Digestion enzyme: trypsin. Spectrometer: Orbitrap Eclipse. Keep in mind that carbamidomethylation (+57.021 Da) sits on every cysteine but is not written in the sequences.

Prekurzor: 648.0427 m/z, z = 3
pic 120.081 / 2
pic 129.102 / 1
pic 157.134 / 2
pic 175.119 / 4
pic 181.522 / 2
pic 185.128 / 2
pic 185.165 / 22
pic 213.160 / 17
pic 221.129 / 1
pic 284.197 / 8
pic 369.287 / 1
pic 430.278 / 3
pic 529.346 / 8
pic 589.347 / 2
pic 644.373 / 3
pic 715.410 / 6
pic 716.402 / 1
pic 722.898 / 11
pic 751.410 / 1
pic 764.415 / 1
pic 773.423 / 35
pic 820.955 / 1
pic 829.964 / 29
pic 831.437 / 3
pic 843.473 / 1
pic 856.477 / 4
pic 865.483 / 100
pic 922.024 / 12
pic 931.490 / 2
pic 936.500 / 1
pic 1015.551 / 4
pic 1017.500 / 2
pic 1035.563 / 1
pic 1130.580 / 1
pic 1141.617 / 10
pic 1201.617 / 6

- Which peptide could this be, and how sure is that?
  1. VLALTFRPLTDADVAALR - firm

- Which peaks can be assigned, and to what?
  175.119 y1 | 430.278 y4 | 529.346 y5 | 644.373 y6 | 715.410 y7 | 931.490 y9 | 1141.617 y11 | 722.898 y13++ | 773.423 y14++ | 829.964 y15++ | 865.483 y16++ | 922.024 y17++ | 213.160 b2 | 284.197 b3 | 764.415 y14-H2O++ | 820.955 y15-H2O++ | 856.477 y16-H2O++ | 185.165 a2 | 157.134 int. LA-CO | 185.128 int. LA | 120.081 imm(F)